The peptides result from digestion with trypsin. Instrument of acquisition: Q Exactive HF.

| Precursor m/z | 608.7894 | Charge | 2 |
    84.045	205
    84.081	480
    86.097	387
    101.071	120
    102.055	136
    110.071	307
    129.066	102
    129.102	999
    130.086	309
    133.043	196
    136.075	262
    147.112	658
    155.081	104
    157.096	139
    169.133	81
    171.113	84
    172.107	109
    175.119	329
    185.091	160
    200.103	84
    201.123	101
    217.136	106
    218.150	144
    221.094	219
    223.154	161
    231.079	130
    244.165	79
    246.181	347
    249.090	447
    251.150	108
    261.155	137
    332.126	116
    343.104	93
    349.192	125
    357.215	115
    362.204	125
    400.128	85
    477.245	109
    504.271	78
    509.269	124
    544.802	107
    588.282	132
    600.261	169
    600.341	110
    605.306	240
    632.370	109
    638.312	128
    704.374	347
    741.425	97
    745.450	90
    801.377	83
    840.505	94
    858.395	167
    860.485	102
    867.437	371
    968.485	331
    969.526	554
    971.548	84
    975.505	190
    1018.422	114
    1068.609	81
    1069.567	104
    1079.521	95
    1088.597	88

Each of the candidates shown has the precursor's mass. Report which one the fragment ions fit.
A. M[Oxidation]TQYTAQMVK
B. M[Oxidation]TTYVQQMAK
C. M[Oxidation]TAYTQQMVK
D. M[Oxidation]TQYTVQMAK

Which one? B, M[Oxidation]TTYVQQMAK.

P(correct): 99%
Assigned peaks: y1 = 147.112 | y2 = 218.150 | y3 = 349.192 | y4 = 477.245 | y5 = 605.306 | y6 = 704.374 | y7 = 867.437 | y8 = 968.485 | b2 = 249.090 | y1-H2O = 129.102 | y1-NH3 = 130.086 | y2-NH3 = 201.123 | y5-NH3 = 588.282 | b2-CH4SO = 185.091 | b2-H2O = 231.079 | b3-H2O = 332.126 | a2 = 221.094 | imm. Q-NH3 = 84.045 | imm. K-NH3 = 84.081 | imm. Q = 101.071 | imm. Y = 136.075
Looks chimeric with: QAC[Carbamidomethyl]GYEFTNK, 2+, precursor 609.27. Ions: b2 = 200.103 | y2 = 261.155 | y3 = 362.204 | y4 = 509.269 | y5 = 638.312 | y6 = 801.377 | y7 = 858.395 | y8 = 1018.422